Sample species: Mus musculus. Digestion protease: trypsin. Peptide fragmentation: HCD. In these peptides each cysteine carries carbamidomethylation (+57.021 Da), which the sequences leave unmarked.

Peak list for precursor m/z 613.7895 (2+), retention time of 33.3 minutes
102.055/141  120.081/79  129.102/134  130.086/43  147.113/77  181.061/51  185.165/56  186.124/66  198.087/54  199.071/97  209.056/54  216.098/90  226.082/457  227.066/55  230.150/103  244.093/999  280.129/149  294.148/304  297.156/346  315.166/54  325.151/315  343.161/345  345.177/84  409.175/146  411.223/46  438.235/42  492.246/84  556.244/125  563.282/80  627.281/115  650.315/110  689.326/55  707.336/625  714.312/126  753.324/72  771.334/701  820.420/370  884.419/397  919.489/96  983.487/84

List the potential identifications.
#1 ENVLGSAFDM(+15.99)K (confidence 0.99)

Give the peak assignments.
147.113 y(1), 294.148 y(2), 409.175 y(3), 556.244 y(4), 627.281 y(5), 714.312 y(6), 771.334 y(7), 884.419 y(8), 983.487 y(9), 492.246 y(9)^2, 244.093 b(2), 343.161 b(3), 129.102 y(1)-18, 130.086 y(1)-17, 230.150 y(2)-64, 345.177 y(3)-64, 563.282 y(5)-64, 650.315 y(6)-64, 707.336 y(7)-64, 753.324 y(7)-18, 820.420 y(8)-64, 919.489 y(9)-64, 226.082 b(2)-18, 227.066 b(2)-17, 325.151 b(3)-18, 438.235 b(4)-18, 102.055 a(1), 216.098 a(2), 315.166 a(3), 120.081 imm F

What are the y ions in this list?
y1, y2, y3, y4, y5, y6, y7, y8 and y9.

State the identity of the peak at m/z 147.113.
The signal at m/z 147.113 corresponds to y(1), namely the last residue (K), charge 1+.

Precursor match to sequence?
Against the calculated m/z of 613.7897, the error is -0.4 ppm.

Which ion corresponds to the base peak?
You are looking at b(2) at m/z 244.093, which corresponds to the first 2 residues (EN), charge 1+.